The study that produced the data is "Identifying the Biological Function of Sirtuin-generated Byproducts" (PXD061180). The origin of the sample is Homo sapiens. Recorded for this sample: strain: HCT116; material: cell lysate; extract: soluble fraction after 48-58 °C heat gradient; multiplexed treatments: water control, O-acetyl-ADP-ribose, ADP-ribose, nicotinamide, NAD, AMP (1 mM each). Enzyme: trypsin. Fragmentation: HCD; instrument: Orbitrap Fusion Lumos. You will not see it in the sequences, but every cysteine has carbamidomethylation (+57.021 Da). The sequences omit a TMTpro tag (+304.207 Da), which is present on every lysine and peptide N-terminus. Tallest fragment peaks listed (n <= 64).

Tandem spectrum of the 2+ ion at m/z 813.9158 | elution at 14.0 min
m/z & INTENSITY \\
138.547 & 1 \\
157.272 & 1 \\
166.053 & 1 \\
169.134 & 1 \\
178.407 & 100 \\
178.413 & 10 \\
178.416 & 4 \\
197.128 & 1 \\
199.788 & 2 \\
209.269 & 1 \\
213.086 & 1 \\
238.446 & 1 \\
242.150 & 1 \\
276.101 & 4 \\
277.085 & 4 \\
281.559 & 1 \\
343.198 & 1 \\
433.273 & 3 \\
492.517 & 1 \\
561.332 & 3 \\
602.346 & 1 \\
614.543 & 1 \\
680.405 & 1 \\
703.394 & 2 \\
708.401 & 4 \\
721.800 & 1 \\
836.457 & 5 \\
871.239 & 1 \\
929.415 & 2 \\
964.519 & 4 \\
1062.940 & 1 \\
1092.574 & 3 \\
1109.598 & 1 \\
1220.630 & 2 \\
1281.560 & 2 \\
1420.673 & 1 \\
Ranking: {"QQFQQQQLQM[Oxidation]": "near certain, 99%"}
Chemical formula: C63[13C]7H112N18[15N]2O22S
Calculated monoisotopic mass: 1625.8156 Da
Mass error: +0.9 ppm
Share of listed intensity explained: 20%
Bond coverage: 8 of 9
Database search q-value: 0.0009
Source protein: Histone deacetylase 4 (HDAC4, P56524)
Location: 495-504
Organism: Homo sapiens
Stretches of unproven order: L8-Q9
Ion assignments: 836.457 -> b4, 708.401 -> b3, 276.101 -> y2-H2O, 964.519 -> b5, 277.085 -> y2-NH3, 561.332 -> b2, 1092.574 -> b6, 433.273 -> b1, 1220.630 -> b7, 166.053 -> y1, 680.405 -> a3, 343.198 -> y3-CH4SO